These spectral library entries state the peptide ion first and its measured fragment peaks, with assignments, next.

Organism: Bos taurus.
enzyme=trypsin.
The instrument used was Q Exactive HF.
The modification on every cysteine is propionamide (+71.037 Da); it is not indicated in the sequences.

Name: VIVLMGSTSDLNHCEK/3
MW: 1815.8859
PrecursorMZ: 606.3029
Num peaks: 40
126.092 7
129.102 28 y1-18
130.086 14 y1-17
136.076 35
143.119 8
147.113 17 y1
169.133 12
173.127 9
175.119 11
185.165 100 a2
212.959 12
212.979 7
213.159 85 b2
217.136 14
242.150 8
275.173 7
312.227 13 b3
329.197 8
370.286 8
450.197 10 y3
584.302 17
587.261 9 y4
602.763 11 y10(2+)
628.358 8
629.313 8
631.273 20 y11(2+)
689.361 8
696.796 32 y12(2+)
701.301 9 y5
726.420 9
753.342 13 y13(2+)
785.419 7
791.422 11
794.898 7
802.871 10 y14(2+)
814.378 14 y6
1016.444 16 y8
1117.469 9
1261.552 18 y11
1392.598 13 y12
ID confidence: 99%

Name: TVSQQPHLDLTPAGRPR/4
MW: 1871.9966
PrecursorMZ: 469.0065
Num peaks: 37
129.102 19
136.076 24
164.109 11
173.128 100 a2
175.119 24 y1
178.050 10
185.164 45
201.124 27 b2
209.102 14
212.971 38
216.098 28 int SQ
272.167 10 y2
289.163 14
303.581 11
322.188 12
327.198 12 y6(2+)
341.672 10
432.256 21
443.917 19 y12(3+)
480.929 16
485.248 22
491.770 12 y9(2+)
523.616 14
558.299 23 y15(3+)
561.746 20
588.759 14
597.257 29
610.262 20
616.849 16 y11(2+)
656.359 13 y12-18(2+)
662.311 11
665.373 83 y12(2+)
696.348 12
710.334 27
720.890 13 y13-17(2+)
729.393 14 y13(2+)
985.420 13
ID confidence: 99%

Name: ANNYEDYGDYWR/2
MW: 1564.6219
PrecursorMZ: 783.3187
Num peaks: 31
120.081 16
136.076 31 Y immonium
138.055 21
169.061 19 b2-17
175.119 39 y1
186.087 62 b2
212.964 33
226.081 10
229.093 14 int NN
244.091 13
250.120 42
283.106 29 b3-17
300.130 43 b3
361.199 22 y2
401.147 23
418.171 16
435.198 17
524.263 57 y3
639.275 11
694.192 13
696.311 80 y5
842.374 12
859.370 84 y6
974.390 87 y7
975.406 24
1085.439 18 y8-18
1100.193 12
1103.446 100 y8
1266.509 48 y9
1380.587 15
1505.578 15
ID confidence: 99%

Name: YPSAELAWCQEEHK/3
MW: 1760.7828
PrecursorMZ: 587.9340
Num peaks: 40
129.103 25 y1-18
130.065 16
136.075 100 Y immonium
147.059 19
147.112 24 y1
159.091 60 W immonium
175.118 37
185.092 11 int PS
201.087 16 int AE
212.962 15
213.086 13
233.128 19 a2
245.075 17
261.123 17 b2
284.170 18 y2
288.118 16 int SAE
371.203 15
385.169 22 int PSAE
388.229 30
401.202 12 int SAEL
498.252 13 int PSAEL
514.265 35
515.724 12 y7(2+)
533.577 25 y13(3+)
569.289 23 int PSAELA
571.283 19
595.311 28
643.834 16
652.298 13 y5-18
653.290 17 y5-17
670.310 18 y5
707.824 12 y11(2+)
732.354 13 b7
743.398 20
744.403 36
751.344 17 y12(2+)
844.358 45 y6
930.464 23
1030.444 33 y7
1101.482 23 y8
ID confidence: 99%

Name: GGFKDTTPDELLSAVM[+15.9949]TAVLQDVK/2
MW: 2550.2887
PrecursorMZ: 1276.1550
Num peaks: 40
204.086 34
246.181 27 y2
303.575 28
361.207 30 y3
487.226 16 b5-18
489.268 27 y4
505.239 47 b5
588.277 16 b6-18
602.350 59 y5
606.287 25 b6
671.315 25
689.324 58 b7-18
701.416 19 y6
707.336 99 b7
772.456 15 y7
851.427 14
873.495 23 y8
919.415 24 b9
956.547 15
1020.537 24 y9
1048.456 22 b10
1119.601 26 y10
1190.628 28 y11
1213.668 31
1235.632 20
1244.152 100 prec-64(2+)
1258.640 19
1267.146 18 prec-18(2+)
1267.648 32 prec-17(2+)
1326.764 16 y13-64
1390.750 30 y13
1503.813 15
1531.744 22 b15
1632.897 17 y15
1780.981 74
1781.942 30
1844.964 96 y17
1946.042 18 y18
1949.956 20 b19
2047.048 16 y19
ID confidence: 99%